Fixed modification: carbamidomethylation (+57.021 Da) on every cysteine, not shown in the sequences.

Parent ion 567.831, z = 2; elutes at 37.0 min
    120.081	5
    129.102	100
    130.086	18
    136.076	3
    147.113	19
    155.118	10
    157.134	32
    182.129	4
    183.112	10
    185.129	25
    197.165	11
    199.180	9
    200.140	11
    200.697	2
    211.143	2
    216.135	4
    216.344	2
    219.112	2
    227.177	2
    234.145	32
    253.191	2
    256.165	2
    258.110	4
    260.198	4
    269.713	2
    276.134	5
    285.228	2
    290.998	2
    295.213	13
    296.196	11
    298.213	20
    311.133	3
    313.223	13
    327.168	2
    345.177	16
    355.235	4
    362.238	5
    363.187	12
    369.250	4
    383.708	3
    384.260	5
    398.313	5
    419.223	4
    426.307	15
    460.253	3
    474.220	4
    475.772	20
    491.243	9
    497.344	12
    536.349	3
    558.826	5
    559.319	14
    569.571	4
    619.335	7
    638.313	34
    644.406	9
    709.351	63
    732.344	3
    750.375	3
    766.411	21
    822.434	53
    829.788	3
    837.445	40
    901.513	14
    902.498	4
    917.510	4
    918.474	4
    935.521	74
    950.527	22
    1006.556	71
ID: KALLAFQESK
Confidence: 99%
Modified residues: none
Calculated mass: 1133.6445 Da
Backbone bonds with an ion: 9 of 9
Protein: C4b-binding protein beta chain (C4BPB, P20851)
Taxon: Homo sapiens
Precursor neutral mass: 1133.647 Da
Stretches of unproven order: none
Fragment matches: [(120.08, "imm F"), (129.10, "y(1)-H2O"), (130.09, "y(1)-NH3"), (147.11, "y(1)"), (157.13, "int(AL-CO)"), (182.13, "b(2)-H2O"), (183.11, "b(2)-NH3"), (185.13, "int(AL)"), (199.18, "int(LL-CO)"), (200.14, "b(2)"), (216.14, "y(2)-H2O"), (219.11, "int(AF)"), (227.18, "int(LL)"), (234.15, "y(2)"), (258.11, "int(QE)"), (276.13, "int(FQ)"), (285.23, "a(3)"), (295.21, "b(3)-H2O"), (296.20, "b(3)-NH3"), (298.21, "int(ALL)"), (313.22, "b(3)"), (345.18, "y(3)-H2O"), (363.19, "y(3)"), (369.25, "int(ALLA)"), (398.31, "a(4)"), (426.31, "b(4)"), (460.25, "int(LAFQ)"), (474.22, "y(4)-NH3"), (491.24, "y(4)"), (497.34, "b(5)"), (558.83, "p-H2O^2+"), (559.32, "p-NH3^2+"), (638.31, "y(5)"), (644.41, "b(6)"), (709.35, "y(6)"), (822.43, "y(7)"), (901.51, "b(8)"), (917.51, "y(8)-H2O"), (935.52, "y(8)"), (1006.56, "y(9)")]

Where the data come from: The sample was obtained from Homo sapiens. The spectra were recorded with HCD fragmentation.